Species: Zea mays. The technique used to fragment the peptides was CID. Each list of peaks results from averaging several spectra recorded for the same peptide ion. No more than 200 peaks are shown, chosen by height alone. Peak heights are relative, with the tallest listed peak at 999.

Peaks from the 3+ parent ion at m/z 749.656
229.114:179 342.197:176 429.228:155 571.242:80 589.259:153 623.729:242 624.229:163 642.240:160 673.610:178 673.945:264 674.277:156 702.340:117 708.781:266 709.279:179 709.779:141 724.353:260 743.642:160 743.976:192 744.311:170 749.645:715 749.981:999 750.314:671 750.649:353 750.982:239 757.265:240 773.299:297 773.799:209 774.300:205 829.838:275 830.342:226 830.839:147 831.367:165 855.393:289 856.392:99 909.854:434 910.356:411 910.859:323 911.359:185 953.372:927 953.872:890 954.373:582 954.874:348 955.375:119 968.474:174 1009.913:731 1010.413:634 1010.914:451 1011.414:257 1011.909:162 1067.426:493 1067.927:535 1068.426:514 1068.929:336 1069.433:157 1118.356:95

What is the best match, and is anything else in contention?
LDLSC(+57.02)LEGIKDDMDFC(+57.02)C(+57.02)R - firm

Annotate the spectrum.
| m/z | ion |
|---|---|
| 229.114 | b2+ |
| 342.197 | b3+ |
| 429.228 | b4+ |
| 571.242 | b5-H2O+ |
| 589.259 | b5+ |
| 623.729 | y9++ |
| 624.229 | y4-H2O+ |
| 642.240 | y4+ |
| 673.610 | y16+++ |
| 673.945 | y16+++ isotope |
| 674.277 | y16+++ 2nd isotope |
| 702.340 | b6+ |
| 708.781 | y11++ |
| 709.279 | y11++ isotope |
| 709.779 | y11++ 2nd isotope |
| 743.642 | precursor-H2O+++ |
| 743.976 | precursor-H2O+++ isotope |
| 744.311 | precursor-H2O+++ 2nd isotope |
| 749.645 | precursor+++ |
| 749.981 | precursor+++ isotope |
| 750.314 | precursor+++ 2nd isotope |
| 750.649 | precursor+++ 3rd isotope |
| 757.265 | y5+ |
| 773.299 | y12++ |
| 773.799 | y12++ isotope |
| 774.300 | y12++ 2nd isotope |
| 829.838 | y13++ |
| 830.342 | y13++ isotope |
| 830.839 | y13++ 2nd isotope |
| 909.854 | y14++ |
| 910.356 | y14++ isotope |
| 910.859 | y14++ 2nd isotope |
| 911.359 | y14++ 3rd isotope |
| 953.372 | y15++ |
| 953.872 | y15++ isotope |
| 954.373 | y15++ 2nd isotope |
| 954.874 | y15++ 3rd isotope |
| 1009.913 | y16++ |
| 1010.413 | y16++ isotope |
| 1010.914 | y16++ 2nd isotope |
| 1011.414 | y16++ 3rd isotope |
| 1067.426 | y17++ |
| 1067.927 | y17++ isotope |
| 1068.426 | y17++ 2nd isotope |
| 1068.929 | y17++ 3rd isotope |
| 1118.356 | y8+ |